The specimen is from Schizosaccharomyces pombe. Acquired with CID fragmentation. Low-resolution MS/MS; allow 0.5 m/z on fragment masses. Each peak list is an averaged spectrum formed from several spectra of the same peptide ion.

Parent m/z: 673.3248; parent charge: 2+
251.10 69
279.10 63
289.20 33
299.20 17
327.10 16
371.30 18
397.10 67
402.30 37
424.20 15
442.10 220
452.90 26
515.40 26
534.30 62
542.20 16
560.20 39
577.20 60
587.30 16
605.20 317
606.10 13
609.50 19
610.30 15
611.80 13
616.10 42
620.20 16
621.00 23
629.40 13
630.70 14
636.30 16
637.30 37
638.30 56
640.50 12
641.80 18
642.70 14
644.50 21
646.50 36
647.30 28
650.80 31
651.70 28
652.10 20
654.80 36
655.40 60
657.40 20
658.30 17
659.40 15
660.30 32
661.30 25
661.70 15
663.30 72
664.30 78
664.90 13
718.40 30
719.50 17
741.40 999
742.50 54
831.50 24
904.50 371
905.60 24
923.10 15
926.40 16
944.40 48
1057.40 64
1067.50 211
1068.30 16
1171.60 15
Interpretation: DYYYPELLNR
P(correct): 99%
PTMs: none | Formula: C63H88N14O19 | Theoretical neutral mass: 1344.6350 Da | Explained intensity: 72% | Bond coverage: 7 of 9 | From protein: Probable eukaryotic translation initiation factor 2 subunit beta (tif212, P56329) | Protein positions: 167-176 | Protein's organism: Schizosaccharomyces pombe | Order not fixed by the main ion series: D1-Y2, N9-R10
Peak assignments: a2 = 251.10, b2 = 279.10, y2 = 289.20, y3 = 402.30, b3 = 442.10, y7++ = 452.90, y4 = 515.40, y8++ = 534.30, a4 = 577.20, b4 = 605.20, b4 iso1 = 606.10, y5 = 644.50, p-H2O++ = 664.30, y6 = 741.40, y6 iso1 = 742.50, y7 = 904.50, y7 iso1 = 905.60, b7 = 944.40, b8 = 1057.40, y8 = 1067.50, y8 iso1 = 1068.30